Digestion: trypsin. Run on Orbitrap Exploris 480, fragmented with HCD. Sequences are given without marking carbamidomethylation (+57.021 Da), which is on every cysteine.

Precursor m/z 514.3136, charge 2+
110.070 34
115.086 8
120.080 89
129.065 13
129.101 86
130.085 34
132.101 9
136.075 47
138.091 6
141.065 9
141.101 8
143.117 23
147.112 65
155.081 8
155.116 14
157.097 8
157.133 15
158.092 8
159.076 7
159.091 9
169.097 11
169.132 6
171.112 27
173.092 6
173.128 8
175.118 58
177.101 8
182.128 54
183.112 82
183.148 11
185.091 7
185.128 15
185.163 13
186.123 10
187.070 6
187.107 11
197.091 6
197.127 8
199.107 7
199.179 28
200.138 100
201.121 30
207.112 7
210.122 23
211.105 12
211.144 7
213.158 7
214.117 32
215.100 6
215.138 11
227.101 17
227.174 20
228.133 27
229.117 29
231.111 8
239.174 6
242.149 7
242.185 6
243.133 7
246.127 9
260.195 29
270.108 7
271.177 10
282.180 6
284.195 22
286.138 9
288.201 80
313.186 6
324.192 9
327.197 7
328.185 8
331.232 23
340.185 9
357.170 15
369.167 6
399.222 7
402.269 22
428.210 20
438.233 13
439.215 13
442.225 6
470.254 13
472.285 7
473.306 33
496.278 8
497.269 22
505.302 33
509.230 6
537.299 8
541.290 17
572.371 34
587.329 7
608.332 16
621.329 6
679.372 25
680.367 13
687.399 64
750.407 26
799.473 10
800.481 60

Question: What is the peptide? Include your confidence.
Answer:
1. QVLDVAAALK, 0.99

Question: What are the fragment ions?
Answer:
  129.101 y1-H2O+
  130.085 y1-NH3+
  147.112 y1+
  200.138 a2+
  210.122 b2-H2O+
  211.105 b2-NH3+
  214.117 internal AAA
  228.133 b2+
  242.149 internal VAA
  242.185 y2-H2O+
  260.195 y2+
  286.138 internal DVA
  313.186 internal VAAA
  324.192 b3-NH3+
  327.197 internal AAAL
  328.185 internal VLD
  331.232 y3+
  399.222 internal LDVA
  402.269 y4+
  438.233 b4-H2O+
  439.215 b4-NH3+
  473.306 y5+
  505.302 prec-H2O++
  537.299 b5-H2O+
  572.371 y6+
  608.332 b6-H2O+
  679.372 b7-H2O+
  687.399 y7+
  750.407 b8-H2O+
  800.481 y8+

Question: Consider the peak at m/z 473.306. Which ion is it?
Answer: That's y5+ at m/z 473.306, in other words the last 5 residues (AAALK), charge 1+.

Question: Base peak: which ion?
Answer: The m/z 200.138 peak is a2+, meaning the first 2 residues (QV), charge 1+, minus CO.